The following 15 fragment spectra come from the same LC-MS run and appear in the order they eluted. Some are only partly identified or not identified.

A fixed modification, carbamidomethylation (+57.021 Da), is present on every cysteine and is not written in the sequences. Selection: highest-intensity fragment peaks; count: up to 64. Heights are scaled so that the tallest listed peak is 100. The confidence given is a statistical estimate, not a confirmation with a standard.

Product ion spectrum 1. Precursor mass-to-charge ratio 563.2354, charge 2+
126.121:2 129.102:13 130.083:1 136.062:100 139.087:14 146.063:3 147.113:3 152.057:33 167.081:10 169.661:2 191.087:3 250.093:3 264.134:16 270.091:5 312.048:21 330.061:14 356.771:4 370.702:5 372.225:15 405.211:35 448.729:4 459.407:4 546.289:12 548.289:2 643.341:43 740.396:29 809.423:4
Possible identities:
1. MSS[+79.9663]PPSSPQK: good
2. MS[+79.9663]SPPSSPQK: speculative
The doubt is over which residue is modified.
Modified residues: phosphorylation on S3
Mass error: -1.0 ppm
Explained intensity: 41%
Labelled peaks for the leading candidate: 129.102 y1-H2O, 147.113 y1, 191.087 a2, 370.702 y7++, 372.225 y3, 405.211 y8-H3PO4++, 448.729 y9-H3PO4++, 546.289 y5, 643.341 y6, 740.396 y7, 809.423 y8-H3PO4

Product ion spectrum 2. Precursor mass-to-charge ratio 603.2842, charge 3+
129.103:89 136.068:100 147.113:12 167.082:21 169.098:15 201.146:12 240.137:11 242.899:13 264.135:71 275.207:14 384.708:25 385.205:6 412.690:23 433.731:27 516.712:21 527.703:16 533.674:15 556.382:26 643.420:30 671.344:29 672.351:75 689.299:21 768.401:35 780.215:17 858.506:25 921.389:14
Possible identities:
1. [-17.0265]-QKS[+79.9663]DHGAYSQSPAIKK: fair
2. [-17.0265]-QKSDHGAY[+79.9663]SQSPAIKK: speculative
The doubt is over which residue is modified.
Labelled peaks for the leading candidate: 129.103 y1-H2O, 147.113 y1, 240.137 b2, 275.207 y2, 556.382 y5, 643.420 y6, 689.299 b7-H3PO4, 858.506 y8

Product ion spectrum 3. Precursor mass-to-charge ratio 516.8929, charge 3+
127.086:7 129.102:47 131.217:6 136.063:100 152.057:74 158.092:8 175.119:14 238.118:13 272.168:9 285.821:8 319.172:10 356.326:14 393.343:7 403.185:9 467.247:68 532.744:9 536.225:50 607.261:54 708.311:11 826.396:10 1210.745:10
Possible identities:
1. S[+79.9663]PALHGTPTAGCGSR: good
2. SPALHGT[+79.9663]PTAGCGSR: speculative
The doubt is over which residue is modified.
Modified residues: phosphorylation on S1
Mass error: +1.1 ppm
Explained intensity: 31%
Labelled peaks for the leading candidate: 158.092 y1-NH3, 175.119 y1, 238.118 b3-H3PO4, 319.172 y3, 403.185 y8++, 536.225 y5, 607.261 y6, 708.311 y7

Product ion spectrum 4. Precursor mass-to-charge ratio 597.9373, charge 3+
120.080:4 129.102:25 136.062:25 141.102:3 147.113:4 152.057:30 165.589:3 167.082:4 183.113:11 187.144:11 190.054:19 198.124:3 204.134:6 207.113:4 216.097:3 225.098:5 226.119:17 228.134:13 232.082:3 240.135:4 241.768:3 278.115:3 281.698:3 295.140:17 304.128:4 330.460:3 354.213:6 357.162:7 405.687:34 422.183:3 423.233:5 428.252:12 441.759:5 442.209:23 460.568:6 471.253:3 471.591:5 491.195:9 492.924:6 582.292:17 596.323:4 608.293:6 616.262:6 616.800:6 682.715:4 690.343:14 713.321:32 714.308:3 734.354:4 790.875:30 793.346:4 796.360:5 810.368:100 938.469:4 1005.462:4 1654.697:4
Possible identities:
1. INSFS[+79.9663]PQKPPGHCSR: firm
Modified residues: phosphorylation on S5
Mass error: -1.3 ppm
Explained intensity: 51%
Labelled peaks: 120.080 F immonium, 198.124 PQ-CO internal, 226.119 PQ internal, 228.134 b2, 354.213 PQK internal, 357.162 y6++, 405.687 y7++, 422.183 y3, 582.292 y10++, 608.293 b11-H2O++, 616.262 y5, 616.800 y11-H3PO4++, 690.343 y12-H3PO4++, 713.321 y6, 790.875 y14-H3PO4++, 793.346 y7-NH3, 810.368 y7, 938.469 y8

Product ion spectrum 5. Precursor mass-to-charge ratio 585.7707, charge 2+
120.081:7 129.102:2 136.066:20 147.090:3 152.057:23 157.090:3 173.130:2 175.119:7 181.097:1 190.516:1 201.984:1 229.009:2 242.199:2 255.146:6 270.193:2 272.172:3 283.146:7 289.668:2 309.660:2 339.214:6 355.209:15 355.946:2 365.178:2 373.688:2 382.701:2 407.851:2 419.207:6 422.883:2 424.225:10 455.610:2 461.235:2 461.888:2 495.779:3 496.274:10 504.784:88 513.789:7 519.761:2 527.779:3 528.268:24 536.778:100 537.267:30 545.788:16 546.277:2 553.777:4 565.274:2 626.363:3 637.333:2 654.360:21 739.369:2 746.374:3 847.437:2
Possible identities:
1. RIS[+79.9663]LSDM[+15.9949]PR: tentative
2. RISLS[+79.9663]DM[+15.9949]PR: tentative
The doubt is over which residue is modified.
Labelled peaks for the leading candidate: 175.119 y1, 242.199 a2, 255.146 y2-NH3, 270.193 b2, 272.172 y2, 339.214 b3-H3PO4, 355.209 y3-CH4SO, 419.207 y3, 536.778 precursor-H3PO4++, 654.360 b6-H3PO4

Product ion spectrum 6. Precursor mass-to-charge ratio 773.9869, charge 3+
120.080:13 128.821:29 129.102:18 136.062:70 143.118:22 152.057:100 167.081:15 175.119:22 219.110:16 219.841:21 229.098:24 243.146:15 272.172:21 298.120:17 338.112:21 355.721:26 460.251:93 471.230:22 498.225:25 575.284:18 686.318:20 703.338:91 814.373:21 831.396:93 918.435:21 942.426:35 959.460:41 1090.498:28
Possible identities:
1. VAS[+79.9663]PMNKS[+79.9663]PSAMQQQDGLDR: fair
2. VAS[+79.9663]PMNKSPS[+79.9663]AMQQQDGLDR: speculative
The doubt is over which residue is modified.
Labelled peaks for the leading candidate: 143.118 a2, 175.119 y1, 243.146 NK internal, 338.112 b3, 460.251 y4, 471.230 y8-H2O++, 575.284 y5, 686.318 y6-NH3, 703.338 y6, 814.373 y7-NH3, 831.396 y7, 942.426 y8-NH3, 959.460 y8, 1090.498 y9

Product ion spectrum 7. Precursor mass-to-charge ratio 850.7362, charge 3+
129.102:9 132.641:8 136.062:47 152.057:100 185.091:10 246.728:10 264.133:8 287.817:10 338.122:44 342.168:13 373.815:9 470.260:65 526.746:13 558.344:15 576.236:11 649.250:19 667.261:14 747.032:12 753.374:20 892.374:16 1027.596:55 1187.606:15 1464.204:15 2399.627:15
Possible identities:
1. RT[+79.9663]PTMPQEEAAACPPHILPPEK: good
Modified residues: phosphorylation on T2
Mass error: +2.3 ppm
Explained intensity: 42%
Labelled peaks: 129.102 y1-H2O, 338.122 b2, 470.260 y4, 526.746 b9-H3PO4++, 649.250 b5-H2O, 667.261 b5, 892.374 b7, 1027.596 y9

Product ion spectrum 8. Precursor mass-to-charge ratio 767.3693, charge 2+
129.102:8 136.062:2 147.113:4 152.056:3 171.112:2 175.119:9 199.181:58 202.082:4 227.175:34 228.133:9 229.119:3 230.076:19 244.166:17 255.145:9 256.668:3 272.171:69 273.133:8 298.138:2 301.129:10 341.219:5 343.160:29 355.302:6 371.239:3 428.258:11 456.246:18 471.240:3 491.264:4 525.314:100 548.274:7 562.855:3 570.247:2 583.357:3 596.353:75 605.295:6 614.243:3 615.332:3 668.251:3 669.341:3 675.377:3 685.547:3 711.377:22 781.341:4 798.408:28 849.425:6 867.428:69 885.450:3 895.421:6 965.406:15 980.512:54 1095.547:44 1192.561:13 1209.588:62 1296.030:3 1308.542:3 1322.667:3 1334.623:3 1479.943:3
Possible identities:
1. ILNDLS[+79.9663]SDAPGVPR: firm
Modified residues: phosphorylation on S6
Mass error: +0.3 ppm
Explained intensity: 84%
Labelled peaks: 175.119 y1, 199.181 a2, 202.082 ND-CO internal, 227.175 b2, 228.133 LN internal, 229.119 DL internal, 230.076 ND internal, 255.145 y2-NH3, 272.171 y2, 341.219 b3, 343.160 LND internal, 371.239 y3, 428.258 y4, 456.246 b4, 525.314 y5, 548.274 y11-H3PO4++, 596.353 y6, 605.295 y12-H3PO4++, 711.377 y7, 798.408 y8, 867.428 y9-H3PO4, 965.406 y9, 980.512 y10-H3PO4, 1095.547 y11-H3PO4, 1209.588 y12-H3PO4, 1322.667 y13-H3PO4

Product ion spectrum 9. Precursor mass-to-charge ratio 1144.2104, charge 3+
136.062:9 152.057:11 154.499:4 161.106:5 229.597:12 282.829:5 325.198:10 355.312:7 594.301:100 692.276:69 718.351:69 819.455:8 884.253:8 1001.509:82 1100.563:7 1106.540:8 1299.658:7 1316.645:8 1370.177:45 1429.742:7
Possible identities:
1. RVS[+79.9663]GPDPKPGSNCSPAQSVLSEVPSVPTNGMAK: good
Modified residues: phosphorylation on S3
Mass error: +1.0 ppm
Explained intensity: 84%
Labelled peaks: 325.198 b3-H3PO4, 594.301 b6-H3PO4, 692.276 b6, 718.351 y7, 819.455 b8-H3PO4, 1001.509 y10, 1100.563 y11, 1316.645 y13, 1370.177 y27++, 1429.742 y14

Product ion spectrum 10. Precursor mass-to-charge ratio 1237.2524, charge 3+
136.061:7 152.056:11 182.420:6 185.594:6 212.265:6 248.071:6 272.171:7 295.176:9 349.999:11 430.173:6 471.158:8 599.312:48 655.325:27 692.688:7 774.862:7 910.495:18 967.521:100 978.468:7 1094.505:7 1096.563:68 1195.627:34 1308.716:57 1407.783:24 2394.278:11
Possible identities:
1. SCLS[+79.9663]PKPPQGQEQQGQEDEVVLVEGPTLPETPR: good
Modified residues: phosphorylation on S4
Mass error: +0.3 ppm
Explained intensity: 79%
Labelled peaks: 248.071 b2, 272.171 y2, 430.173 b4-H3PO4, 599.312 y5, 655.325 b6-H3PO4, 910.495 y8, 967.521 y9, 1096.563 y10, 1195.627 y11, 1308.716 y12, 1407.783 y13

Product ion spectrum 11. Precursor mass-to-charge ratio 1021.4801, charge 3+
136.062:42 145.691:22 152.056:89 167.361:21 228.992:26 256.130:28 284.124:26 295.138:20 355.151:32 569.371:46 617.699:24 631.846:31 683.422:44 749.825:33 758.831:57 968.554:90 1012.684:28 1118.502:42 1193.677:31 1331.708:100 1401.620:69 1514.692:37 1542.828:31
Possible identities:
1. [-17.0265]-QPPGTQQSHSSPGEITSS[+79.9663]PQGLDNPALLR: fair
2. [-17.0265]-QPPGTQQSHSSPGEITS[+79.9663]SPQGLDNPALLR: speculative
The doubt is over which residue is modified.
Labelled peaks for the leading candidate: 256.130 PGT internal, 284.124 PGE internal, 569.371 y5, 631.846 y12-H3PO4++, 683.422 y6, 968.554 y9, 1118.502 b11, 1193.677 y11, 1401.620 b14, 1514.692 b15

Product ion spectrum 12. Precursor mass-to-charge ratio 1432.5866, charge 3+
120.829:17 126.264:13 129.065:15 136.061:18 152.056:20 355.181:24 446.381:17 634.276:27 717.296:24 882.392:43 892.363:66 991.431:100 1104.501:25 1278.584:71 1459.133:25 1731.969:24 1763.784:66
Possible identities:
1. LSSSEETESTQCCPGS[+79.9663]PVAQTESPCDLSSIVEEENTDR: speculative
2. LSSSEETESTQCCPGSPVAQTES[+79.9663]PCDLSSIVEEENTDR: speculative
3. LSSSEETES[+79.9663]TQCCPGSPVAQTESPCDLSSIVEEENTDR: speculative
The doubt is over which residue is modified.
Labelled peaks for the leading candidate: 634.276 y5, 882.392 y15++, 892.363 y7, 991.431 y8, 1104.501 y9, 1278.584 y11, 1763.784 y15

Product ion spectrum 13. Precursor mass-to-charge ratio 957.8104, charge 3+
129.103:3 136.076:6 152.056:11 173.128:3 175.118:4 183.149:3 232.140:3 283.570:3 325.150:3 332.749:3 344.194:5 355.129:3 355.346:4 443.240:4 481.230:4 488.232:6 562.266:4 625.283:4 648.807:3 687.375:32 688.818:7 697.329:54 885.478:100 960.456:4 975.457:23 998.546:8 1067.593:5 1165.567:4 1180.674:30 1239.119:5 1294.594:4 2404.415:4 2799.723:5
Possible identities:
1. VTPPPGSGPQNQYGNVLS[+79.9663]LPTPTSGLGR: good
Modified residues: phosphorylation on S18
Mass error: +4.5 ppm
Explained intensity: 57%
Labelled peaks: 136.076 Y immonium, 173.128 a2, 175.118 y1, 232.140 y2, 344.194 y7++, 443.240 y9++, 687.375 y7, 885.478 y9, 998.546 y10, 1067.593 y11-H3PO4, 1165.567 y11, 1180.674 y12-H3PO4, 1239.119 y24++

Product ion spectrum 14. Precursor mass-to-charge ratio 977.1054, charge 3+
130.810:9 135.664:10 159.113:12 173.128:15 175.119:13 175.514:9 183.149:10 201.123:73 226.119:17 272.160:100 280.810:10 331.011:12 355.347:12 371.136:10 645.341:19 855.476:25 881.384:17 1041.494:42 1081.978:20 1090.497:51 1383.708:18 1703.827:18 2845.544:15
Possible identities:
1. SLAIPST[+79.9663]PPNSPSHSPCPS[+79.9663]PLPFEPR: speculative
2. SLAIPST[+79.9663]PPNSPSHS[+79.9663]PCPSPLPFEPR: speculative
3. SLAIPS[+79.9663]TPPNSPSHSPCPS[+79.9663]PLPFEPR: speculative
4. SLAIPS[+79.9663]TPPNSPSHS[+79.9663]PCPSPLPFEPR: speculative
The doubt is over which residue is modified.
Labelled peaks for the leading candidate: 173.128 a2, 175.119 y1, 201.123 b2, 272.160 b3, 645.341 y5, 855.476 y7, 1041.494 y19-H3PO4++, 1081.978 y19-NH3++, 1090.497 y19++

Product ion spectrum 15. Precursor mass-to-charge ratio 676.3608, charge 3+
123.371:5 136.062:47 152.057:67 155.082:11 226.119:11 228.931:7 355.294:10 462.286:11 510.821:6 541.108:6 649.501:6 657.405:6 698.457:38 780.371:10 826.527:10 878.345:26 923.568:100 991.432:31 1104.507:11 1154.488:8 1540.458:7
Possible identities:
1. S[+79.9663]PRPTGSDLLPGAPILSLR: fair
2. SPRPT[+79.9663]GSDLLPGAPILSLR: speculative
3. SPRPTGS[+79.9663]DLLPGAPILSLR: speculative
The doubt is over which residue is modified.
Labelled peaks for the leading candidate: 155.082 PG internal, 226.119 PGA internal, 462.286 y9++, 698.457 y6, 780.371 b8-H3PO4, 826.527 y8, 878.345 b8, 923.568 y9, 991.432 b9, 1104.507 b10

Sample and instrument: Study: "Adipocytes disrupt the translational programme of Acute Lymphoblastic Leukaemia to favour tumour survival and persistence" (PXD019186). Taxonomy: Homo sapiens. The study asks how bone marrow adipocytes change the signalling of acute lymphoblastic leukaemia cells. Nalm-6 cells were co-cultured with 3T3-L1 adipocytes or pre-adipocytes for 24 or 72 h, then profiled by label-free phosphoproteomics. There were two biological replicates per condition, each injected twice. Experimental condition: strain: Nalm-6; material: leukaemia cells isolated from co-culture; health: acute lymphoblastic leukaemia; medium: RPMI 1640 with 10% FBS; extract: phosphopeptides (TiO2 enrichment). The peptides come from proteins digested with trypsin. Measurements were performed with Q Exactive as the instrument.